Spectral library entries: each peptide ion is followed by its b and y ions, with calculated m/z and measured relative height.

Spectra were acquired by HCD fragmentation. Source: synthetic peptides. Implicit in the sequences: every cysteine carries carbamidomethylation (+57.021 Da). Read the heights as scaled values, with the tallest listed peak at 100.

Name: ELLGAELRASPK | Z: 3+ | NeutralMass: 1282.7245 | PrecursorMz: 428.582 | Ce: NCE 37
147.113 = 22 y1
243.134 = 15 b2
244.166 = 75 y2
331.198 = 11 y3
336.214 = 20 y6^2
400.735 = 13 y7^2
402.235 = 5 y4
436.253 = 26 y8^2
464.764 = 100 y9^2
521.306 = 17 y10^2
558.336 = 18 y5
671.420 = 46 y6
800.462 = 65 y7
871.500 = 19 y8
928.521 = 67 y9
$$$$

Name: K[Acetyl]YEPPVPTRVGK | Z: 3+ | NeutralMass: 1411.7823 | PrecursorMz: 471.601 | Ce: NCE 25
280.639 = 3 b4^2
329.166 = 21 b5^2
329.206 = 45 y6^2
334.176 = 11 b2
427.266 = 2 y8^2
463.219 = 14 b3
475.793 = 27 y9^2
540.314 = 5 y10^2
560.271 = 56 b4
560.352 = 4 y5
621.846 = 3 y11^2
657.404 = 100 y6
756.393 = 7 b6
853.525 = 2 y8
$$$$

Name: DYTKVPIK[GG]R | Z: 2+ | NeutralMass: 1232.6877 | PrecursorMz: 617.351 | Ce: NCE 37
175.119 = 11 y1
279.098 = 12 b2
314.200 = 2 y4^2
380.145 = 6 b3
417.257 = 2 y2
530.341 = 2 y3
607.309 = 7 b5
627.394 = 100 y4
726.462 = 35 y5
854.557 = 15 y6
955.605 = 10 y7
$$$$

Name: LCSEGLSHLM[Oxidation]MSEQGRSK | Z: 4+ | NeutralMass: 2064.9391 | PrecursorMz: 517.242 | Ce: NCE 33
147.113 = 27 y1
234.145 = 16 y2
274.122 = 22 b2
288.167 = 3 y5^2
357.164 = 3 y9^3
396.204 = 6 y7^2
447.267 = 28 y4
461.724 = 8 y8^2
526.257 = 14 y14^3
535.242 = 10 y9^2
569.271 = 9 y15^3
572.760 = 5 b10^2
575.326 = 35 y5
591.784 = 14 y10^2
598.282 = 17 y16^3
651.626 = 17 y17^3
660.302 = 19 b6
703.829 = 39 y12^2
760.371 = 10 y13^2
788.882 = 100 y14^2
791.401 = 27 y7
853.403 = 32 y15^2
896.919 = 12 y16^2
922.441 = 17 y8
1069.476 = 9 y9
1182.561 = 6 y10
$$$$

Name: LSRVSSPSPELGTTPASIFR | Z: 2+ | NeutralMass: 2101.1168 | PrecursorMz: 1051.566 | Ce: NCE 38
175.119 = 100 y1
201.123 = 22 b2
322.187 = 33 y2
357.224 = 56 b3
435.271 = 11 y3
522.303 = 22 y4
543.325 = 22 b5
630.357 = 33 b6
690.393 = 78 y6
791.441 = 22 y7
814.442 = 44 b8
892.489 = 11 y8
949.510 = 56 y9
1040.537 = 78 b10
1062.594 = 78 y10
1153.621 = 22 b11
1210.643 = 11 b12
1288.690 = 67 y12
1375.722 = 22 y13
1412.738 = 22 b14
1472.774 = 67 y14
1559.806 = 22 y15
1646.838 = 22 y16
$$$$

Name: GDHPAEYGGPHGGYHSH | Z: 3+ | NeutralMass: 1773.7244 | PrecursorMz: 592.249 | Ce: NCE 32
156.077 = 81 y1
243.109 = 31 y2
310.115 = 81 b3
407.167 = 4 b4
446.196 = 5 y8^2
478.204 = 6 b5
503.218 = 5 y10^2
559.736 = 6 b11^2
584.750 = 13 y11^2
607.247 = 4 b6
616.758 = 7 b13^2
649.271 = 9 y12^2
657.274 = 20 y6
684.789 = 17 y13^2
698.289 = 7 b14^2
733.316 = 100 y14^2
766.819 = 11 b15^2
794.333 = 10 y7
801.845 = 8 y15^2
810.335 = 16 b16^2
884.353 = 9 b9
1005.429 = 12 y10
1168.492 = 5 y11
$$$$

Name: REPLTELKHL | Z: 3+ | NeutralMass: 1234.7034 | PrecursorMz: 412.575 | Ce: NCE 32
132.102 = 9 y1
255.674 = 7 y4^2
269.161 = 88 y2
286.151 = 100 b2
299.171 = 5 b5^2
383.204 = 81 b3
397.256 = 20 y3
496.288 = 72 b4
510.340 = 18 y4
552.812 = 4 b9^2
597.336 = 12 b5
639.382 = 13 y5
726.378 = 15 b6
740.430 = 19 y6
967.557 = 9 b8
$$$$

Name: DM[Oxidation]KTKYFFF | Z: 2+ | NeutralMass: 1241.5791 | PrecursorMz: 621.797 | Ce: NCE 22
166.086 = 21 y1
263.070 = 21 b2
313.155 = 38 y2
391.165 = 6 b3
460.223 = 4 y3
465.723 = 9 b7^2
490.766 = 6 y7^2
492.212 = 6 b4
539.257 = 100 b8^2
564.283 = 74 y8^2
620.307 = 6 b5
623.286 = 4 y4
751.381 = 8 y5
783.371 = 9 b6
852.429 = 20 y6
930.439 = 33 b7
980.524 = 24 y7
1077.507 = 17 b8
$$$$

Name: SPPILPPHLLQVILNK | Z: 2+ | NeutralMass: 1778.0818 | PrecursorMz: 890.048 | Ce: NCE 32
147.113 = 6 y1
185.092 = 39 b2
261.156 = 22 y2
282.145 = 44 b3
374.240 = 14 y3
395.229 = 65 b4
487.324 = 8 y4
508.313 = 70 b5
539.343 = 4 y9^2
586.392 = 3 y5
587.869 = 3 y10^2
597.356 = 3 b11^2
605.366 = 3 b6
636.395 = 30 y11^2
646.890 = 4 b12^2
692.937 = 3 y12^2
703.432 = 2 b13^2
714.451 = 4 y6
798.006 = 3 y14^2
827.535 = 6 y7
839.477 = 1 b8
846.532 = 7 y15^2
940.619 = 3 y8
952.561 = 2 b9
1065.646 = 2 b10
1077.678 = 14 y9
1174.731 = 12 y10
1193.704 = 3 b11
1271.783 = 100 y11
1292.772 = 5 b12
1384.867 = 10 y12
1405.857 = 5 b13
1497.952 = 3 y13
1518.941 = 2 b14
1595.004 = 14 y14
$$$$

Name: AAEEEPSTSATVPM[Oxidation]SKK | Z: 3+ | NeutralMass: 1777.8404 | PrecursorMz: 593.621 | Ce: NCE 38
143.081 = 41 b2
147.113 = 4 y1
272.124 = 10 b3
275.208 = 4 y2
303.668 = 7 y5^2
362.240 = 10 y3
401.167 = 4 b4
482.760 = 2 y9^2
509.275 = 2 y4
530.209 = 4 b5
533.284 = 4 y10^2
576.800 = 3 y11^2
606.328 = 100 y5
625.326 = 16 y12^2
705.396 = 12 y6
806.444 = 21 y7
877.481 = 13 y8
964.513 = 16 y9
1065.561 = 7 y10
1152.593 = 6 y11
1249.646 = 6 y12
$$$$

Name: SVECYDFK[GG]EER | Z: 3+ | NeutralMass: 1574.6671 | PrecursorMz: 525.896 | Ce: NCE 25
175.119 = 10 y1
187.108 = 51 b2
304.162 = 14 y2
316.150 = 5 b3
338.175 = 8 y4^2
411.709 = 19 y5^2
433.204 = 31 y3
469.222 = 6 y6^2
476.181 = 3 b4
550.754 = 20 y7^2
630.769 = 39 y8^2
675.342 = 27 y4
695.291 = 100 y9^2
744.825 = 6 y10^2
754.271 = 4 b6
822.410 = 23 y5
937.437 = 30 y6
1100.501 = 31 y7
1260.531 = 2 y8
$$$$

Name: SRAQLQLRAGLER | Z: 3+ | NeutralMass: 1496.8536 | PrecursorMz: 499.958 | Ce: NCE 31
158.092 = 8 b3^2
175.119 = 49 y1
222.122 = 1 b4^2
244.140 = 7 b2
278.664 = 2 b5^2
304.162 = 1 y2
315.178 = 2 b3
342.693 = 10 b6^2
351.206 = 2 y6^2
399.235 = 5 b7^2
407.748 = 5 y7^2
443.236 = 17 b4
471.778 = 8 y8^2
474.267 = 16 y4
477.286 = 12 b8^2
528.320 = 19 y9^2
541.315 = 7 b10^2
545.304 = 25 y5
556.320 = 18 b5
592.349 = 22 y10^2
597.857 = 27 b11^2
627.867 = 87 y11^2
662.378 = 100 b12^2
684.379 = 28 b6
797.463 = 17 b7
$$$$